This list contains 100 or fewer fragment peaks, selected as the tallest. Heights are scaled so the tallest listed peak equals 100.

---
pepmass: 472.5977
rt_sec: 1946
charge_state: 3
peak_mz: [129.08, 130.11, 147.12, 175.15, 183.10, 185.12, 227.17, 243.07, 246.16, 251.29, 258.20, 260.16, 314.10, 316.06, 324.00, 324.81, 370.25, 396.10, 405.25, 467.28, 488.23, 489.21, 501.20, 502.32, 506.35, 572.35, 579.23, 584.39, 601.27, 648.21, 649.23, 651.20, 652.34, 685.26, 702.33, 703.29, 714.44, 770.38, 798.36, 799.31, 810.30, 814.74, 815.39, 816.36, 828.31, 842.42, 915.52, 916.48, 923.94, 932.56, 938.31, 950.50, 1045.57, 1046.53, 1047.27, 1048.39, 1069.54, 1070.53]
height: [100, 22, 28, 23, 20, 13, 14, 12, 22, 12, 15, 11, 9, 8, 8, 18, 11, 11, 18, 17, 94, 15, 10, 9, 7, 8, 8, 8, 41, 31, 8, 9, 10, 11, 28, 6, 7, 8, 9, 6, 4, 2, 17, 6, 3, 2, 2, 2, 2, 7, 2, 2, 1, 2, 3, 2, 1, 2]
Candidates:
* KIQMSNLLNQAR | 99%
Elemental formula: C59H106N20O18S; Calculated mass: 1414.7715 Da; Error: -0.1 ppm; Bond coverage: 8 of 11; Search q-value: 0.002; Protein: ATPase, H+ transporting, lysosomal 31kDa, V1 subunit E1 L homeolog (atp6v1e1.L, Q7SZ08); Protein positions: 69-80; Protein's organism: Xenopus laevis; Measured neutral mass: 1414.771 Da
Fragment matches: y1 at 175.15, y2 at 246.16, b4(2+) at 251.29, b3 at 370.25, y4 at 488.23, y4 13C at 489.21, b4 at 501.20, y5-NH3 at 584.39, y5 at 601.27, b6-NH3 at 685.26, b6 at 702.33, b6 13C at 703.29, y6 at 714.44, b7-NH3 at 798.36, b7-NH3 13C at 799.31, b7 at 815.39, b7 13C at 816.36, y7 at 828.31, y8 at 915.52, y9 at 1046.53

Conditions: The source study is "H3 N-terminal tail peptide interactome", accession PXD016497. Sample organism: Xenopus laevis. Sample conditions: material: egg extract; extract: biotinylated H3.3 N-terminal tail peptide pull-down, streptavidin beads. Digest: trypsin. Measured on Orbitrap Fusion (HCD). Fragment m/z values are accurate only to about 0.5.